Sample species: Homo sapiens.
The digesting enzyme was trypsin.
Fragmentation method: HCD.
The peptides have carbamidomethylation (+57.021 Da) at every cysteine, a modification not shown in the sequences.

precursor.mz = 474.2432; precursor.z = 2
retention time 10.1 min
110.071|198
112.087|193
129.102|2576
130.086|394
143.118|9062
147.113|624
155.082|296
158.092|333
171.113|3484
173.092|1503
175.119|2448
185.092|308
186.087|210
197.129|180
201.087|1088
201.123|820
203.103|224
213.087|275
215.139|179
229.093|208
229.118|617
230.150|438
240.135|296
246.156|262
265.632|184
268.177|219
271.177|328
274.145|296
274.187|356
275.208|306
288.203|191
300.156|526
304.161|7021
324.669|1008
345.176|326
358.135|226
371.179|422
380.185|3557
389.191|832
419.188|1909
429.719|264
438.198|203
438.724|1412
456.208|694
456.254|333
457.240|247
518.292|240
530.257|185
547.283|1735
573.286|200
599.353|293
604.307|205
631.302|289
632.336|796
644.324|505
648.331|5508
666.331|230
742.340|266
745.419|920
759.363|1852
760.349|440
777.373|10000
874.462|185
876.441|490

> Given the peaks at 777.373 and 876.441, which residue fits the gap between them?
They sit 99.068 apart, and that matches valine (V) (residue mass 99.068).

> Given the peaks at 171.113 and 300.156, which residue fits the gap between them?
The interval measures 129.043 and matches glutamate (E), residue mass 129.043.

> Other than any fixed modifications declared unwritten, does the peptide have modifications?
Nope.

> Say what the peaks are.
112.09 = imm. R-NH3 | 143.12 = a2 | 158.09 = y1-NH3 | 171.11 = b2 | 175.12 = y1 | 201.12 = int VE-CO | 229.12 = int VE | 230.15 = int TK | 265.63 = y4-NH3^2 | 274.15 = y4^2 | 300.16 = b3 | 304.16 = y2 | 324.67 = y5^2 | 345.18 = int TKD | 380.19 = y6-H2O^2 | 389.19 = y6^2 | 419.19 = y3 | 429.72 = y7-H2O^2 | 438.72 = y7^2 | 530.26 = y4-NH3 | 547.28 = y4 | 631.30 = y5-NH3 | 644.32 = b6 | 648.33 = y5 | 759.36 = y6-H2O | 760.35 = y6-NH3 | 777.37 = y6 | 876.44 = y7

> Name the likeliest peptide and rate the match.
AVETKDER (prob. 99%)

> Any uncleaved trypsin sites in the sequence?
1 left uncut: after K5.